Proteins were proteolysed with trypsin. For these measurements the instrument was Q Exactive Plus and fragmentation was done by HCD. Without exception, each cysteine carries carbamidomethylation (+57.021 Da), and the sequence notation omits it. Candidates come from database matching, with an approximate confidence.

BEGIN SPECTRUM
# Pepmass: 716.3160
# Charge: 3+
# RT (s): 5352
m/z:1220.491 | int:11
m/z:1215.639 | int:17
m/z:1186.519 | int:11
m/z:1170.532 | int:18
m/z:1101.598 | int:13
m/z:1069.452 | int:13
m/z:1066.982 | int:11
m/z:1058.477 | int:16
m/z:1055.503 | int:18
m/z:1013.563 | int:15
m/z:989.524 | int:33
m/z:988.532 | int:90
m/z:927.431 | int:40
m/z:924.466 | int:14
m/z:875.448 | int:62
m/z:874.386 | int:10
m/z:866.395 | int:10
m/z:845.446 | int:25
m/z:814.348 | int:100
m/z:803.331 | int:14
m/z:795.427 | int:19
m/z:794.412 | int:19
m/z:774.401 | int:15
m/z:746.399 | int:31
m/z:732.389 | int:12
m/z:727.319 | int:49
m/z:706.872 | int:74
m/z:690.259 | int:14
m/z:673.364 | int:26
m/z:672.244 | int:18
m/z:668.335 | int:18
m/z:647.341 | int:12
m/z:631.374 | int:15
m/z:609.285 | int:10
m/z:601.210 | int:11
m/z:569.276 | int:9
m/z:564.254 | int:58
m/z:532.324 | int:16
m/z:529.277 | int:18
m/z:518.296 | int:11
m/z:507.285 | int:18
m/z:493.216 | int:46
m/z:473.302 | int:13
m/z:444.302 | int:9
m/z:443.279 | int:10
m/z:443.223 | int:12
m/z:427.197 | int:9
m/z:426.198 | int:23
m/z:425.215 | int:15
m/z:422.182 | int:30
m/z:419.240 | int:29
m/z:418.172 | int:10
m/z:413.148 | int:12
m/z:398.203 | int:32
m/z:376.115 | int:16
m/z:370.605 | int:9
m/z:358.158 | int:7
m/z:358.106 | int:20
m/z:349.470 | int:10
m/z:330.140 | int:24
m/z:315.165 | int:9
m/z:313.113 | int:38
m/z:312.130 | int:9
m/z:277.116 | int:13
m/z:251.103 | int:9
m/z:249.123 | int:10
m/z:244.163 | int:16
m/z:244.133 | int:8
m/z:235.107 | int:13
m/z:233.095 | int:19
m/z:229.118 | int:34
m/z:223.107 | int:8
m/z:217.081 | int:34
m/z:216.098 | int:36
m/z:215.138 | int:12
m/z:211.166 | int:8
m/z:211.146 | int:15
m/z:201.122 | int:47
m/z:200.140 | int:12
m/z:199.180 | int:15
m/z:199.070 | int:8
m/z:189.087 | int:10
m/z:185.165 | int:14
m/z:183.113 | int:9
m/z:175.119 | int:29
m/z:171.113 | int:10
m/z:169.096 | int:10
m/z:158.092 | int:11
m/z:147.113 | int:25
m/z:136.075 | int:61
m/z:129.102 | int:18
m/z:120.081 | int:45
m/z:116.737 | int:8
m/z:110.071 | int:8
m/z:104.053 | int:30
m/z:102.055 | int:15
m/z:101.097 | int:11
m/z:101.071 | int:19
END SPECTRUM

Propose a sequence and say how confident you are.
SETDGEAIASQMISYAASCR
Confidence: 99%
Next best: none close

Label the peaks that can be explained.
101.071 [immonium Q]; 102.055 [immonium E]; 104.053 [immonium M]; 136.075 [immonium Y]; 158.092 [y1-NH3]; 175.119 [y1]; 189.087 [a2]; 199.070 [b2-H2O]; 217.081 [b2]; 418.172 [int. ASQM]; 422.182 [y3]; 493.216 [y4]; 564.254 [y5]; 601.210 [b6-H2O]; 672.244 [b7-H2O]; 690.259 [b7]; 727.319 [y6]; 803.331 [b8]; 814.348 [y7]; 874.386 [b9]; 927.431 [y8]; 1058.477 [y9]; 1186.519 [y10]; 1220.491 [b12]
Likely also present: QSNILEDLETLR, 2+, precursor 715.88. Ions: 216.098 [b2]; 330.140 [b3]; 443.223 [b4]; 631.374 [y5]; 746.399 [y6]; 875.448 [y7]; 988.532 [y8]